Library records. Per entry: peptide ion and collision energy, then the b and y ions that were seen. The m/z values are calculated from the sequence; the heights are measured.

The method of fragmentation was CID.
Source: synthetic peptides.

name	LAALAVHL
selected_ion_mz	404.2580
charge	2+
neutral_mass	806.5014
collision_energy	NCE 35
          MZ    intensity   annotation
======================================
     132.102        0.030          y1+
     185.128        0.410          b2+
     256.166        0.150          b3+
     269.161        0.050          y2+
     312.197        0.050         y6++
     338.711        0.080         b7++
     347.716        0.050         y7++
     368.229        0.170          y3+
     369.250        0.160          b4+
     439.266        0.310          y4+
     440.287        0.150          b5+
     539.355        0.040          b6+
     552.350        0.200          y5+
     623.388        1.000          y6+
     676.414        0.080          b7+
     694.425        0.110          y7+
//

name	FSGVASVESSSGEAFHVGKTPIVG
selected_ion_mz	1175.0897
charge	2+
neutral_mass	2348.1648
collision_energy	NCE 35
          MZ    intensity   annotation
======================================
     385.245        0.150          y4+
     391.198        0.030          b4+
     462.235        0.040          b5+
     486.292        0.090          y5+
     549.267        0.020          b6+
     614.387        0.050          y6+
     648.335        0.070          b7+
     656.356        0.020        y13++
     671.409        0.280          y7+
     699.872        0.010        y14++
     743.388        0.020        y15++
     770.477        0.190          y8+
     777.378        0.040          b8+
     786.904        0.030        y16++
     839.889        0.030        b17++
     864.410        0.040          b9+
     868.400        0.020        b18++
     900.960        0.020        y18++
     907.536        0.380          y9+
     932.447        0.060        b19++
     944.476        0.110        y19++
     951.442        0.090         b10+
     979.995        0.150        y20++
     982.971        0.460        b20++
    1029.529        0.050        y21++
    1031.497        0.110        b21++
    1038.474        0.040         b11+
    1054.604        0.210         y10+
    1058.039        0.180        y22++
    1088.039        0.910        b22++
    1095.495        0.050         b12+
    1101.556        0.070        y23++
    1125.641        0.220         y11+
    1137.574        1.000        b23++
    1224.538        0.100         b13+
    1254.684        0.060         y12+
    1295.575        0.070         b14+
    1311.706        0.250         y13+
    1398.738        0.250         y14+
    1442.643        0.100         b15+
    1485.770        0.230         y15+
    1572.802        0.370         y16+
    1579.702        0.350         b16+
    1678.771        0.720         b17+
    1701.844        0.330         y17+
    1735.792        0.100         b18+
    1800.913        0.100         y18+
    1863.887        0.220         b19+
    1887.945        0.120         y19+
    1958.982        0.050         y20+
    1964.935        0.080         b20+
//

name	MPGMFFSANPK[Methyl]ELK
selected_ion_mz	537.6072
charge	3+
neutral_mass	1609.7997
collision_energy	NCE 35
          MZ    intensity   annotation
======================================
     229.101        0.036          b2+
     260.197        0.179          y2+
     286.122        0.048          b3+
     389.239        0.024          y3+
     417.162        0.048          b4+
     450.761        0.024         y8++
     524.295        0.083         y9++
     531.350        0.060          y4+
     564.231        0.036          b5+
     597.830        0.286        y10++
     611.791        0.036        b11++
     628.403        0.048          y5+
     663.350        0.071        y11++
     676.312        0.619        b12++
     691.860        0.619        y12++
     711.299        0.012          b6+
     732.854        0.048        b13++
     740.387        1.000        y13++
     742.446        0.071          y6+
     900.515        0.024          y8+
//

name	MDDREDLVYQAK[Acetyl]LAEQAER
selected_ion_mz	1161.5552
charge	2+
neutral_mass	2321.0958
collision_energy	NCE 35
          MZ    intensity   annotation
======================================
     503.257        0.030          y4+
     518.203        0.010          b4+
     647.245        0.020          b5+
     703.337        0.020          y6+
     762.272        0.110          b6+
     816.421        0.030          y7+
     875.356        0.020          b7+
     974.425        0.030          b8+
     981.008        0.370        y16++
     986.527        0.030          y8+
    1038.521        1.000        y17++
    1057.564        0.040          y9+
    1137.488        0.020          b9+
    1185.622        0.020         y10+
    1265.547        0.020         b10+
    1336.584        0.020         b11+
    1348.686        0.080         y11+
    1447.754        0.040         y12+
    1506.689        0.030         b12+
    1560.838        0.260         y13+
    1619.773        0.020         b13+
    1675.865        0.030         y14+
    1690.811        0.010         b14+
    1804.908        0.020         y15+
    1819.853        0.040         b15+
//

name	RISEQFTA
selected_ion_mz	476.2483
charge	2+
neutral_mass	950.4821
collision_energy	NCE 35
          MZ    intensity   annotation
======================================
     191.103        0.070          y2+
     338.171        0.030          y3+
     381.201        0.030         b6++
     431.725        1.000         b7++
     466.230        0.040          y4+
     486.267        0.020          b4+
     614.326        0.050          b5+
     761.394        0.180          b6+
     862.442        0.020          b7+
//

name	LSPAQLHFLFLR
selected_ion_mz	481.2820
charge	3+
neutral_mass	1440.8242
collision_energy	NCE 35
          MZ    intensity   annotation
======================================
     201.123        0.100          b2+
     572.835        0.020         y9++
     621.361        1.000        y10++
     664.877        0.070        y11++
//

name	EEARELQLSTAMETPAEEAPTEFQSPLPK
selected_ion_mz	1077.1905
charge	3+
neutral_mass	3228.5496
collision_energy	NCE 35
          MZ    intensity   annotation
======================================
     454.302        0.040          y4+
     485.254        0.010         b8++
     486.231        0.010          b4+
     541.334        0.090          y5+
     572.306        0.080        y10++
     607.824        0.040        y11++
     614.812        0.010        b11++
     615.273        0.030          b5+
     669.393        0.040          y6+
     672.346        0.020        y12++
     680.332        0.020        b12++
     728.357        0.060          b6+
     736.867        0.020        y13++
     744.854        0.030        b13++
     772.386        0.010        y14++
     795.377        0.170        b14++
     816.461        0.150          y7+
     820.912        0.490        y15++
     843.904        0.020        b15++
     856.416        0.120          b7+
     871.436        0.210        y16++
     879.422        0.060        b16++
     935.957        0.080        y17++
     943.944        0.050        b17++
     945.504        0.050          y8+
     969.500        0.220          b8+
    1001.477        0.090        y18++
    1008.465        0.190        b18++
    1036.996        0.080        y19++
    1043.984        0.450        b19++
    1046.552        0.120          y9+
    1056.532        0.120          b9+
    1087.520        0.010        y20++
    1131.036        0.070        y21++
    1143.034        0.020        b21++
    1143.604        1.000         y10+
    1157.580        0.060         b10+
    1187.578        0.040        y22++
    1207.555        0.050        b22++
    1214.642        0.320         y11+
    1228.617        0.150         b11+
    1251.607        0.020        y23++
    1281.089        0.010        b23++
    1343.684        0.180         y12+
    1345.119        0.230        b24++
    1359.657        0.070         b12+
    1388.635        0.070        b25++
    1472.727        0.060         y13+
    1486.240        0.030        y27++
    1488.700        0.100         b13+
    1543.764        0.030         y14+
    1589.748        0.240         b14+
    1640.817        0.260         y15+
    1741.864        0.050         y16+
    1870.907        0.020         y17+
//

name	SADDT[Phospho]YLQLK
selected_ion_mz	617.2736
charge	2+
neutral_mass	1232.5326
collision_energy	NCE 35
          MZ    intensity   annotation
======================================
     260.197        0.320          y2+
     274.103        0.170          b3+
     388.255        0.520          y3+
     389.130        0.870          b4+
     480.726        0.050         y7++
     501.340        0.580          y4+
     538.239        1.000         y8++
     570.144        0.030          b5+
     573.758        0.230         y9++
     664.403        0.310          y5+
     733.208        0.020          b6+
     845.417        0.240          y6+
     846.292        0.150          b7+
     960.444        0.240          y7+
     974.350        0.110          b8+
    1075.471        0.560          y8+
    1087.434        0.140          b9+
//

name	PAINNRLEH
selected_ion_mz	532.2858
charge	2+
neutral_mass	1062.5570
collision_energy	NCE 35
          MZ    intensity   annotation
======================================
     156.077        0.190          y1+
     169.097        0.110          b2+
     282.181        0.060          b3+
     285.119        0.050          y2+
     333.688        0.010         b6++
     390.230        0.070         b7++
     391.699        0.040         y6++
     396.224        0.050          b4+
     398.203        0.080          y3+
     448.241        0.490         y7++
     454.751        0.160         b8++
     483.759        0.230         y8++
     554.305        0.140          y4+
     666.368        0.110          b6+
     668.347        0.150          y5+
     779.452        0.160          b7+
     782.390        0.400          y6+
     895.474        0.180          y7+
     908.495        1.000          b8+
     966.512        0.060          y8+
//

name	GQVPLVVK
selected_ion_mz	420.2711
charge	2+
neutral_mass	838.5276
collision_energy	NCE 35
          MZ    intensity   annotation
======================================
     147.113        0.020          y1+
     186.087        0.570          b2+
     246.181        0.020          y2+
     285.156        0.440          b3+
     327.731        0.010         y6++
     555.386        1.000          y5+
     594.361        0.020          b6+
     654.455        0.830          y6+
     693.429        0.050          b7+
//

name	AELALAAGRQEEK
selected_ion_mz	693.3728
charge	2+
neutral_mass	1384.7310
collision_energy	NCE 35
          MZ    intensity   annotation
======================================
     201.087        0.060          b2+
     276.155        0.160          y2+
     314.171        0.250          b3+
     385.208        0.240          b4+
     405.198        0.020          y3+
     409.212        0.060         y7++
     427.248        0.030         b9++
     444.730        0.040         y8++
     498.292        0.100          b5+
     501.272        0.110         y9++
     533.257        0.040          y4+
     536.791        0.240        y10++
     569.329        0.120          b6+
     593.333        0.810        y11++
     620.320        0.010        b12++
     640.366        0.080          b7+
     657.854        0.070        y12++
     746.379        0.570          y6+
     817.416        0.740          y7+
     853.489        0.150          b9+
     888.453        1.000          y8+
     981.548        0.100         b10+
    1001.537        0.390          y9+
    1072.575        0.170         y10+
    1110.590        0.710         b11+
    1185.659        0.040         y11+
    1239.633        0.370         b12+
//